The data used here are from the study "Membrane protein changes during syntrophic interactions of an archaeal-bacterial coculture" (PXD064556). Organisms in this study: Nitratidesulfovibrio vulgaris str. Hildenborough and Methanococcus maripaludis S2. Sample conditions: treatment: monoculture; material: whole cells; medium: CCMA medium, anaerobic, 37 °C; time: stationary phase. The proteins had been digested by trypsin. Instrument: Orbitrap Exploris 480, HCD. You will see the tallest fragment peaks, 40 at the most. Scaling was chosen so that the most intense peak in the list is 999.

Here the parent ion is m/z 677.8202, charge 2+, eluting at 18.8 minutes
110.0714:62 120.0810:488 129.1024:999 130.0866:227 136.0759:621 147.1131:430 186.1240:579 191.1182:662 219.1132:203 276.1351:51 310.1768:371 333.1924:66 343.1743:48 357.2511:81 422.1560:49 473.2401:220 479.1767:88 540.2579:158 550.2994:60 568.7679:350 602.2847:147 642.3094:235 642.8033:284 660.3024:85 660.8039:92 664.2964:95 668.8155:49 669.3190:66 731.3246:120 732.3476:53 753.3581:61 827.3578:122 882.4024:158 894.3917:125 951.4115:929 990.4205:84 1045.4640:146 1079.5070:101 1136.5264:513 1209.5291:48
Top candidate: AFGKGYEEYYK, probability 99%
Modifications: none
Molecular formula: C65H87N13O19
Monoisotopic mass: 1353.6241 Da
Share of listed intensity explained: 86%
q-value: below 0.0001
Protein's organism: Methanococcus maripaludis
Residues whose order the peaks leave open: A1-F2
Assigned peaks:
y1-H2O+: 129.1024
y7+: 951.4115
a2+: 191.1182
Imm-Y: 136.0759
int GK: 186.1240
y9+: 1136.5264
Imm-F: 120.0810
y1+: 147.1131
y2+: 310.1768
y9++: 568.7679
y1-NH3+: 130.0866
y3+: 473.2401
b2+: 219.1132
b8+: 882.4024
y8++: 540.2579
y4+: 602.2847
b9+: 1045.4640
y6+: 894.3917
y5+: 731.3246
y8+: 1079.5070
int GYEE: 479.1767
int FGK: 333.1924
parent-H2O++ isotope: 669.3190
b7+: 753.3581
b3+: 276.1351
parent-H2O++: 668.8155
int YEE: 422.1560